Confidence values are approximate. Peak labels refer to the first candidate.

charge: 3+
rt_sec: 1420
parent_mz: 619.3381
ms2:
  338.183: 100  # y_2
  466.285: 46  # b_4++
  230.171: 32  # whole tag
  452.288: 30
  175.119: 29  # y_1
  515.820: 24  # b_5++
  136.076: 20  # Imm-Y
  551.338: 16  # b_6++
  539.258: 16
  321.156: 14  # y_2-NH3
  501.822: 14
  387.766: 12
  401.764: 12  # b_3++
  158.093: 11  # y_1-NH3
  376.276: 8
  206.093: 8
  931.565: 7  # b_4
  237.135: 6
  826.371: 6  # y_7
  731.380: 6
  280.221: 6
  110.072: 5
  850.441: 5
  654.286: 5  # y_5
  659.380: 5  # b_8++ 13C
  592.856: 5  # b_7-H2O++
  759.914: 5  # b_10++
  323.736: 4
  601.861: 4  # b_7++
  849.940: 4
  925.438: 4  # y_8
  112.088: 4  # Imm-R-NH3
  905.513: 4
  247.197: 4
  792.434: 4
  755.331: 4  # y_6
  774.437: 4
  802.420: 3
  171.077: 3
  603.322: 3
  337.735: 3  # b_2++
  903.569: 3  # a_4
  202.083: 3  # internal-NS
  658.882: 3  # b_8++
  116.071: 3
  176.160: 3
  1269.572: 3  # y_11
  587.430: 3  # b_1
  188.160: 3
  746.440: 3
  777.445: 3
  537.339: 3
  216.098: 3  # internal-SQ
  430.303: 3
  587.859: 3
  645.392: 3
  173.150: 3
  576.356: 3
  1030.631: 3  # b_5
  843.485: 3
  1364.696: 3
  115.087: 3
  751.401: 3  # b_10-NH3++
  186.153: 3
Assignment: [+229.1629]-K[+229.1629]SQEVATNSN[+0.9840]YR
Match confidence: 0.75
Alternatives: [+229.1629]-K[+229.1629]SQEVATN[+0.9840]SNYR (0.25)
These differ only in where the modification sits.
Protein's organism: Mus musculus

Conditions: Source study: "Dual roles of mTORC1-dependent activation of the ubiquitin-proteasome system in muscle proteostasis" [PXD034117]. Sample origin: Mus musculus. Conditions of this sample: material: skeletal muscle. The peptides result from digestion with trypsin. Note that the instrument was Q Exactive HF.